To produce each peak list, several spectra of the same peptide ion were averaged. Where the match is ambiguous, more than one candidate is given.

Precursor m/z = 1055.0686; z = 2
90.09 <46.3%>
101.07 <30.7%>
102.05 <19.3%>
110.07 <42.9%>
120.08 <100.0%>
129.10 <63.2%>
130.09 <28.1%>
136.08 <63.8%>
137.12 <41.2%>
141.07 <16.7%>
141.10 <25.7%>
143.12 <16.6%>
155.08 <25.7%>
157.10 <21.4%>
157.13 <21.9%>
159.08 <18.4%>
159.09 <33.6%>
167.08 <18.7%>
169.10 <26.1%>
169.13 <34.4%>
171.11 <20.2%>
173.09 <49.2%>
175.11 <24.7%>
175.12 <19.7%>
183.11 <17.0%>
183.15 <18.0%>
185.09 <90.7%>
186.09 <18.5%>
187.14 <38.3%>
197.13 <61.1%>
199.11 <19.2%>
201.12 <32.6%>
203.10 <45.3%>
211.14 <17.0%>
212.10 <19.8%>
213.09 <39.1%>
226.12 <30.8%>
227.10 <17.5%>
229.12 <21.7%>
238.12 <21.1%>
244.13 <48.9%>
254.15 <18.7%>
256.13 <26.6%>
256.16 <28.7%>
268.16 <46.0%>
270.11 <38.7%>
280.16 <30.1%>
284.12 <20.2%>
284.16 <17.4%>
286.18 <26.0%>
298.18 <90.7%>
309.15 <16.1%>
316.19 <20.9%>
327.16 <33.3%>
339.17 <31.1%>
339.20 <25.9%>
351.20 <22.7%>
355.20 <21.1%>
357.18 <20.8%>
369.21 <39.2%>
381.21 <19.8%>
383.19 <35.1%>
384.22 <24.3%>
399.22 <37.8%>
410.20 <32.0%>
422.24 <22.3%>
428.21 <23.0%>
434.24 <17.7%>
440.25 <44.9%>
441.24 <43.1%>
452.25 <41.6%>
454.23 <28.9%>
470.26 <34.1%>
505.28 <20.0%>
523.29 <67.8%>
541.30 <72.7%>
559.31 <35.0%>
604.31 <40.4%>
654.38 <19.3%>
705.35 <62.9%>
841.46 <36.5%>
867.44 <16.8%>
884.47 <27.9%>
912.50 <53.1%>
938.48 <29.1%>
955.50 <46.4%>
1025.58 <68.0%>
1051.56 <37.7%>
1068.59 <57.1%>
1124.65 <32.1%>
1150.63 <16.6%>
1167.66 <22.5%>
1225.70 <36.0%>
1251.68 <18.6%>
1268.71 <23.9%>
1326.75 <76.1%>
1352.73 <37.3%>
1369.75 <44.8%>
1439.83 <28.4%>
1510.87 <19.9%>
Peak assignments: {"b2 +TT": 203.10, "b3 +L": 316.19, "b6 +TAA": 559.31, "b2-H2O": 185.09, "b3-H2O": 298.18, "b4-H2O": 399.22, "b5-H2O": 470.26, "b6-H2O": 541.30, "b7-H2O": 654.38, "a2": 175.11, "imm. Y": 136.08}
Sequence: TTLTAAIT[Carbamyl]TVLAK[Carbamyl]TYGGAAR[Carbamyl], probability 60% / VAEAVERQLAELPRAETAR, probability 5%

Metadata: Source species: Escherichia coli. For these spectra the fragmentation method was HCD.